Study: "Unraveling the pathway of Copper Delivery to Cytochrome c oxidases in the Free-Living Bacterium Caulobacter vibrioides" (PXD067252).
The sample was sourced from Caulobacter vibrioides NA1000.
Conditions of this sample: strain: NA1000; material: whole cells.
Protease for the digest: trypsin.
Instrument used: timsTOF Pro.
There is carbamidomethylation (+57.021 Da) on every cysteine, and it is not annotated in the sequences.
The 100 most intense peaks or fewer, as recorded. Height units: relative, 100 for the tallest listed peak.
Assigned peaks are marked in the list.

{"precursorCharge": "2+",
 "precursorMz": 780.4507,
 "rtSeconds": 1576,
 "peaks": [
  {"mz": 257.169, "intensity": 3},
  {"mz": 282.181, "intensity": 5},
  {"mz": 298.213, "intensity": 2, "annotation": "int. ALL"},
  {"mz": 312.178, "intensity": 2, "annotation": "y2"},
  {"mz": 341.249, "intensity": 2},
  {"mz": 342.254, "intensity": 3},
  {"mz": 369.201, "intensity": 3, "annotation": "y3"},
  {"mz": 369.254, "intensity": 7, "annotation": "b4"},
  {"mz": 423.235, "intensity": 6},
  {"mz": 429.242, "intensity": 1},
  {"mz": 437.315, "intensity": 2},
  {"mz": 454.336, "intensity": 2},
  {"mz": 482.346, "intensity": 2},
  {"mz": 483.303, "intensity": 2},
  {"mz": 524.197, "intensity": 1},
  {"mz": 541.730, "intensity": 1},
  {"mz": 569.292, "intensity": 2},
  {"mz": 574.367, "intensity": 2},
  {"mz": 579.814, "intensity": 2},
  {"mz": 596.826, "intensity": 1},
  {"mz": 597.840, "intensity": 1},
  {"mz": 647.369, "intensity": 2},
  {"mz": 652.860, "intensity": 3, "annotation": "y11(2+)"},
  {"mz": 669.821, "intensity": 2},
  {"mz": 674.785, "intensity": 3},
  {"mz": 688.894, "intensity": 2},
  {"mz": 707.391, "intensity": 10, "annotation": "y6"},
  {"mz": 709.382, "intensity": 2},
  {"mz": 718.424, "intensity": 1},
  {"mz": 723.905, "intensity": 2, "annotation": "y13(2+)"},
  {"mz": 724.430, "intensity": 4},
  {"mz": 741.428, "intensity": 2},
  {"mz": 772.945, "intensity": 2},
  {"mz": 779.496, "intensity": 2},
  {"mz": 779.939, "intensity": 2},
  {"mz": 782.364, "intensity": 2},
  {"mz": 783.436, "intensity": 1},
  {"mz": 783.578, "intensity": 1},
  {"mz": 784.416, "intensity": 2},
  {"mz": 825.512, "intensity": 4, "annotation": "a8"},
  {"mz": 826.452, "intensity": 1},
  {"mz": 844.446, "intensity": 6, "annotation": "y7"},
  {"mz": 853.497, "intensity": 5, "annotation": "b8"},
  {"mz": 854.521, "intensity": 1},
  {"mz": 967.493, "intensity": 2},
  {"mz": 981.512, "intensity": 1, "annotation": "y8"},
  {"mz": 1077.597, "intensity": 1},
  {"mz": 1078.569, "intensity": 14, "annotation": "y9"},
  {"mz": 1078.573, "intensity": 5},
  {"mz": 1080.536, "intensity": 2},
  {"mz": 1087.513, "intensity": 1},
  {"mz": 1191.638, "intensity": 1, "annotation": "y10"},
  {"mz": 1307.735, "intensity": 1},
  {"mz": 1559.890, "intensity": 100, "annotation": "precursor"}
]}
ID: IAALLPHHPQIGHR
Estimated probability: 99%
Theoretical neutral mass: 1558.8845 Da
Mass error: +1.5 ppm
Explained intensity: 66%
Backbone bonds with an ion: 9 of 13
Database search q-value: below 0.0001